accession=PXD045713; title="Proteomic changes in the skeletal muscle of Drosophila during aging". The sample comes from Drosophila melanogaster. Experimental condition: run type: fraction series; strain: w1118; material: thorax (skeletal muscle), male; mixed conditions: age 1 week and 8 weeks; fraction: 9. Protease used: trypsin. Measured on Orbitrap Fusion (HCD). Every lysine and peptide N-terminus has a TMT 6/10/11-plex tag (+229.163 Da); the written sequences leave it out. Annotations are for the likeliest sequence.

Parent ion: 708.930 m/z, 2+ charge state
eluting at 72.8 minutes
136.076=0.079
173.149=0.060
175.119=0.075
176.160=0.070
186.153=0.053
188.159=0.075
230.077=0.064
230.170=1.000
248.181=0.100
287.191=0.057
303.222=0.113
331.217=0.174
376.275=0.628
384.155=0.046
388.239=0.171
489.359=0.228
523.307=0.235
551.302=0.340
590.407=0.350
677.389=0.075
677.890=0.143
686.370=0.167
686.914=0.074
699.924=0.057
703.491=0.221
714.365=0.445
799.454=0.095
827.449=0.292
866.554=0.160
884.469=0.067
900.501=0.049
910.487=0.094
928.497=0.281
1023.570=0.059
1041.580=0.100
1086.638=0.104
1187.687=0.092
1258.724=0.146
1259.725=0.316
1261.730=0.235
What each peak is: intact tag (230.170), y1 (376.275), b4 (714.365), y3 (590.407), b3 (551.302), b5 (827.449), b6 (928.497), a3 (523.307), y2 (489.359), y4 (703.491), b1 (331.217), b2 (388.239), a4 (686.370), y5 (866.554), a1 (303.222), y7 (1086.638), b7 (1041.580), a5 (799.454), b6-H2O (910.487), Imm-Y (136.076), b7-H2O (1023.570), p-H2O++ (699.924), a6 (900.501), int GYY (384.155)
Leading candidate: TGYYLTIK
Assignment confidence: 99%
Modified residues: only the fixed ones; Molecular formula: C62[13C]8H111N11[15N]2O17; Share of listed intensity explained: 76%; Cleavages seen: 7 of 7; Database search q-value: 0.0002; Source protein: ATP-dependent RNA helicase DHX15 homolog (Dhx15, Q7K3M5); Measured neutral mass: 1415.845 Da